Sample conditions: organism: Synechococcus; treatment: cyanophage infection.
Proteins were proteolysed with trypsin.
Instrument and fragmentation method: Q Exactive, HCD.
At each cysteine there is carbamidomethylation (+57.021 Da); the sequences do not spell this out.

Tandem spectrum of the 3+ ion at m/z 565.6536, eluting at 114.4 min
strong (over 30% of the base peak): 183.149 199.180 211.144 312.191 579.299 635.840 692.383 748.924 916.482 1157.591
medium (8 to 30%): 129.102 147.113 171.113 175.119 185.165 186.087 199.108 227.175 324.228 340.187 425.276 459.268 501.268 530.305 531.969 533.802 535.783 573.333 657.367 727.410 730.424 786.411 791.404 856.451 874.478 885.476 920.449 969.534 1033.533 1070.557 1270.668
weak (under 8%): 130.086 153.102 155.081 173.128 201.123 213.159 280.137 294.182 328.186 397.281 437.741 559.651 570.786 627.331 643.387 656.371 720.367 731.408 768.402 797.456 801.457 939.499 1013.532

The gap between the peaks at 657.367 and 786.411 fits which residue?
A difference of 129.044 is observed; it matches glutamate (E), residue mass 129.043.

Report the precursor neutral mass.
1693.939 Da [(m/z − 1.00728) × 3].

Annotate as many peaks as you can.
{"y1 +K": 147.113, "y4 +PQE": 501.268, "y5 +R": 657.367, "y6 +E": 786.411, "y7 +V": 885.476, "y8 +Q": 1013.532, "y9 +G": 1070.557, "y9^2+": 535.783, "y10 +S": 1157.591, "y10^2+": 579.299, "y11 +I": 1270.668, "y11^2+": 635.840, "y12^2+ +I": 692.383, "y13^2+ +L": 748.924, "y14^2+ +P": 797.456, "y14^3+": 531.969, "b2 +TP": 199.108, "b3 +L": 312.191, "b4 +I": 425.276, "y1-H2O": 129.102, "y1-NH3": 130.086, "y6-H2O": 768.402, "y10-NH3^2+": 570.786, "y11-NH3^2+": 627.331, "b3-H2O": 294.182, "a2": 171.113, "a4": 397.281, "precursor-H2O^3+": 559.651, "internal-IS-CO": 173.128, "internal-PL-CO": 183.149, "internal-GQ": 186.087, "internal-LI-CO": 199.180, "internal-IS": 201.123, "internal-PL": 211.144, "internal-LI": 227.175, "internal-PLI": 324.228}

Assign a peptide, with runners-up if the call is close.
#1 TPLIISGQVERPQEK - confident, 99%